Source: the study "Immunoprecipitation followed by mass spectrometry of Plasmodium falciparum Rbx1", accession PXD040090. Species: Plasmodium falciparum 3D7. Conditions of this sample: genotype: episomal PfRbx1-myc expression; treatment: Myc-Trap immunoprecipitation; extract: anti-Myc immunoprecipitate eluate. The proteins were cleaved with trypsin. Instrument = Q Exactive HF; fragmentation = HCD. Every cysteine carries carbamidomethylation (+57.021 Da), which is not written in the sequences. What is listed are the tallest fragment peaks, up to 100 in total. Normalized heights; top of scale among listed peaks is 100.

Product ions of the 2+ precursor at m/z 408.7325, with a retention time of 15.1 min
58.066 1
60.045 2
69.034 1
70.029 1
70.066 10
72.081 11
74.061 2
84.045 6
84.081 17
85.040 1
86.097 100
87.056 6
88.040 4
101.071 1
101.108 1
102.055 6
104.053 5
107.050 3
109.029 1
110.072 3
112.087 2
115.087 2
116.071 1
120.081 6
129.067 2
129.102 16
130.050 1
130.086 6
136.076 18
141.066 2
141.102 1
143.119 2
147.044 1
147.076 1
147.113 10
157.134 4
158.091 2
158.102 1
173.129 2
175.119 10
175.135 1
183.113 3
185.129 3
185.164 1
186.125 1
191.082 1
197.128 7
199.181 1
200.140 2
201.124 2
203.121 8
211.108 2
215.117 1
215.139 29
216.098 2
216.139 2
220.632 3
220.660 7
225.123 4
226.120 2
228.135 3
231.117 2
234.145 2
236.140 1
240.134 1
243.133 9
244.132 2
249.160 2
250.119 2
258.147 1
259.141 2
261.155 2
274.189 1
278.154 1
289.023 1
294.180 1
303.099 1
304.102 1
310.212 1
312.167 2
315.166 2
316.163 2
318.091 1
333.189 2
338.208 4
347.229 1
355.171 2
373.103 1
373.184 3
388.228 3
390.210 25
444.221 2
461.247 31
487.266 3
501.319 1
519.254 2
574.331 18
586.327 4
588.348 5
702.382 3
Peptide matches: {"ELLAGGTR": "98%"}
Chemical formula: C34H61N11O12 | Monoisotopic mass: 815.4501 Da | Error: +0.4 ppm | From protein: DNA/RNA-binding protein ALBA4 (ALBA4, A0A5K1K8Y8) | Protein positions: 42-49 | Protein's organism: Plasmodium falciparum | Order taken from the database: E1-L2, G6-T7
Fragment annotation: 175.119 y1; 333.189 y3; 390.210 y4; 461.247 y5; 574.331 y6; 243.133 b2; 158.091 y1-NH3; 259.141 y2-NH3; 316.163 y3-NH3; 373.184 y4-NH3; 444.221 y5-NH3; 225.123 b2-H2O; 338.208 b3-H2O; 102.055 a1; 215.139 a2; 101.071 int. AG-CO; 129.067 int. AG; 157.134 int. LA-CO; 185.129 int. LA; 216.098 int. GGT; 74.061 imm(T); 84.045 imm(E-H2O); 86.097 imm(L/I); 112.087 imm(R-NH3)